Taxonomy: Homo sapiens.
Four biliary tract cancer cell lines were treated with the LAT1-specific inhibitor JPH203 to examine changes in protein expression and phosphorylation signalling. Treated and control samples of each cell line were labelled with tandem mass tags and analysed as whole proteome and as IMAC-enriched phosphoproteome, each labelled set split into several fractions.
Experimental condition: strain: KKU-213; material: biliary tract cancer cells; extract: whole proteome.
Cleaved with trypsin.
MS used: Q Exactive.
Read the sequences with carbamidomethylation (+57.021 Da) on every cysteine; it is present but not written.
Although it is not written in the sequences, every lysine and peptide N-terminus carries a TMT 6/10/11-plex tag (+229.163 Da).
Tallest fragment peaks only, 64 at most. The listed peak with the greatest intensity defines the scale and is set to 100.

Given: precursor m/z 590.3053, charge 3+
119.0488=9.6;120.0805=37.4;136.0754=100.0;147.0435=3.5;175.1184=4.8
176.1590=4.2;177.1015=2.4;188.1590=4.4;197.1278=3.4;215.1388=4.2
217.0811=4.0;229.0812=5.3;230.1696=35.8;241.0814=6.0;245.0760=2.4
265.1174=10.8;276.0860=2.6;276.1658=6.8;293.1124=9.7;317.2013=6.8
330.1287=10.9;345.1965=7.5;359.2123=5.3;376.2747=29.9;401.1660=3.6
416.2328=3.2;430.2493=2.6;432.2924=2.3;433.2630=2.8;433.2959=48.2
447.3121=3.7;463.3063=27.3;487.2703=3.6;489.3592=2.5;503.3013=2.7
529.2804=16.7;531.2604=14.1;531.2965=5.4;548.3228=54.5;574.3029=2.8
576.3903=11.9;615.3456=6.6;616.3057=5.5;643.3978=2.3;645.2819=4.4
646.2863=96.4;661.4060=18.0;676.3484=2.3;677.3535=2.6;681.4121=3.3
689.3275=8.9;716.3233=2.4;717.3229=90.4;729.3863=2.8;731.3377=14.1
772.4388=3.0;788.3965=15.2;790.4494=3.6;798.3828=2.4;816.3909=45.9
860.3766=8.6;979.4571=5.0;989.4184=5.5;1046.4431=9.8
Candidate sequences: {"DADDAVYELDGK": "99%"}
Modifications: only the fixed ones | Precursor error: +0.5 ppm | Intensity explained: 70% | Bonds covered: 11 of 11 | Protein match: Serine/arginine-rich splicing factor 5 (SRSF5, Q13243) | Neutral mass: 1767.894 Da | Residues the ladder does not order: none
Matched peaks:
imm Y 136.0754
whole tag 230.1696
YE-CO internal 265.1174
YE internal 293.1124
a1 317.2013
b1 345.1965
y1 376.2747
DDAV internal 401.1660
b2 416.2328
y2 433.2959
b3 531.2604
y3-NH3 531.2965
y3 548.3228
y4-H2O 643.3978
b4 646.2863
y4 661.4060
a5 689.3275
b5 717.3229
y5-H2O 772.4388
a6 788.3965
y5 790.4494
b6-H2O 798.3828
b6 816.3909
b7 979.4571